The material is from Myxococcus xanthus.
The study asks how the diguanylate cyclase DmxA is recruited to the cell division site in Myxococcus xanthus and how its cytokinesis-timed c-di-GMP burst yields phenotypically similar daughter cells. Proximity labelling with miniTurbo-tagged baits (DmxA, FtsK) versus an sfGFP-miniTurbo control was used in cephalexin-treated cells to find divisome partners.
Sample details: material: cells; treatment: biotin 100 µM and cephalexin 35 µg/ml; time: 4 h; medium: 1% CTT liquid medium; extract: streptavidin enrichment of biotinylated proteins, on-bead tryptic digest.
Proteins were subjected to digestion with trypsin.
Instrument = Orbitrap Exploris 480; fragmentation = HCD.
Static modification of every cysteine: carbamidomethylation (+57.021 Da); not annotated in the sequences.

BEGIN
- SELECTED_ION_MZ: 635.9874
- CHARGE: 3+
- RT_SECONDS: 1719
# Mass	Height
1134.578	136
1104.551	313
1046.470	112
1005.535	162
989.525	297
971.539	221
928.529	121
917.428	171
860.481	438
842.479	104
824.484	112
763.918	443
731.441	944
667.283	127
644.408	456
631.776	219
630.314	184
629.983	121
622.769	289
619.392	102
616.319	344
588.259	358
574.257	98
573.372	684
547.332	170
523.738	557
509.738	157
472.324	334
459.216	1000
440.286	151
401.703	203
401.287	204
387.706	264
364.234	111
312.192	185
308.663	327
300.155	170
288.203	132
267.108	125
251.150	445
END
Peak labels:
  459.216 b7^2
  731.441 y7
  573.372 y5
  523.738 b8^2
  644.408 y6
  251.150 b2
  860.481 y8
  588.259 b9^2
  616.319 b5
  472.324 y4
  308.663 b5^2
  1104.551 y10
  989.525 y9
  622.769 b10-H2O^2
  631.776 b10^2
  401.287 y3
  401.703 b6^2
  630.314 precursor-NH3^3
  917.428 b7
  288.203 y2
  629.983 precursor-H2O^3
  1046.470 b8
  364.234 b3
  842.479 y8-H2O
Proposed sequence: HILHDWDEESATAILR - 0.99
Molecular formula: C84H128N24O27; Theoretical neutral mass: 1904.9381 Da; Mass error: +1.2 ppm; Matched intensity: 75%; Bond coverage: 12 of 15; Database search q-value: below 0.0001; Species: Myxococcus xanthus; Measured neutral mass: 1904.940 Da; Residues the ladder does not order: H1-I2, H4-D5, L15-R16